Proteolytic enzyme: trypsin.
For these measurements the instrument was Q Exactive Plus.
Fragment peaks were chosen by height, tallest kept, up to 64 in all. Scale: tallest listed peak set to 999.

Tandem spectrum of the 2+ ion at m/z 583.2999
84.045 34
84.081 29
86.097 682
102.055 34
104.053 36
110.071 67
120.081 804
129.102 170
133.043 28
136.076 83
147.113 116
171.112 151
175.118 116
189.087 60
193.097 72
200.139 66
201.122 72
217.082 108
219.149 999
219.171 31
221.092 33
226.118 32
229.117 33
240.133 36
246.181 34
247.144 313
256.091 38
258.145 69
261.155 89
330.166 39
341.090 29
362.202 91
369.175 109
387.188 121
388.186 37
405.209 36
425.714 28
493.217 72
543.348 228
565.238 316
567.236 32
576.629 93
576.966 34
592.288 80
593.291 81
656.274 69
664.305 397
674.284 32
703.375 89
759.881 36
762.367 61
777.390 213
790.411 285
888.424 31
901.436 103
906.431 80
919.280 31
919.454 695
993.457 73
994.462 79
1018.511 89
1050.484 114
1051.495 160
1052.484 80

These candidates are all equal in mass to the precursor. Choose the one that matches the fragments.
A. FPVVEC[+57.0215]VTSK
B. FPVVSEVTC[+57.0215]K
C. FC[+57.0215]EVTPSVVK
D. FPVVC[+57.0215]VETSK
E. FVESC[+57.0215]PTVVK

Best fit: E
Counting the matched b and y ions gives 2 for A, 2 for B, 3 for C, 2 for D and 8 for E.

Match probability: 99%
Fragment ions:
- immonium E-H2O, 84.045
- immonium K-NH3, 84.081
- immonium E, 102.055
- immonium F, 120.081
- y1-H2O, 129.102
- immonium C(cam), 133.043
- y1, 147.113
- internal ES-CO, 189.087
- internal TV, 201.122
- internal ES, 217.082
- a2, 219.149
- internal VE, 229.117
- y2, 246.181
- b2, 247.144
- y5, 543.348
- y6, 703.375
- y7, 790.411
- y8-H2O, 901.436
- y8, 919.454
- y9, 1018.511